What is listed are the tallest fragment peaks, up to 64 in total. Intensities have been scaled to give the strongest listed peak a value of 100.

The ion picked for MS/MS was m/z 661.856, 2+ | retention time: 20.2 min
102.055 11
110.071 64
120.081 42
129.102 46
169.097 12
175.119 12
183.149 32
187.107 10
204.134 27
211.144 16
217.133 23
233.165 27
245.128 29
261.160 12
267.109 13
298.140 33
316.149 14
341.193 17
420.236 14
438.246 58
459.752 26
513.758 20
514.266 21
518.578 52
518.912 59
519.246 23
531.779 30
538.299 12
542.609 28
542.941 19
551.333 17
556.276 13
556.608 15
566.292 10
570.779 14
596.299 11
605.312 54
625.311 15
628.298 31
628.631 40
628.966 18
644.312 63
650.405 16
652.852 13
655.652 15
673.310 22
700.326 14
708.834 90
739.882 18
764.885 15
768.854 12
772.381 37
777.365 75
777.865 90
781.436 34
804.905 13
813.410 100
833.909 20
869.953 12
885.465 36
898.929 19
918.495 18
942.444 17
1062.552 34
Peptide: IFGSHMVLPHGK
Posterior probability: 0.99
Could also be: -
Chemical formula: C61H95N17O14S
Calculated mass: 1321.6965 Da
Intensity explained: 35%
Source protein: Sialate O-acetylesterase domain-containing protein (Amuc_0454, B2UNI0)
Location: 28-39
Organism: Akkermansia muciniphila
Neutral mass: 1321.697 Da
Order not fixed by the main ion series: G3-S4, G11-K12
Matched peaks: y2 +GK 204.134 | y3 +H 341.193 | y4 +P 438.246 | y5 +L 551.333 | y7 +MV 781.436 | y8 +H 918.495 | y8++ 459.752 | y10 +GS 1062.552 | y10++ 531.779 | y11++ +F 605.312 | b2 +IF 261.160 | b6 673.310 | b7 +V 772.381 | b8 +L 885.465 | y1-H2O 129.102 | y2-NH3 187.107 | y4-H2O 420.236 | a2 233.165 | precursor-H2O++ 652.852 | Imm-H 110.071 | Imm-F 120.081

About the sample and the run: Sample from Akkermansia muciniphila ATCC BAA-835. Sample details: strain: MucT (ATCC BAA-835); material: cells; medium: basal medium; treatment: vehicle control; time: 21 h. The digest was prepared with trypsin. The instrument was Orbitrap Exploris 480, and the fragmentation method was HCD.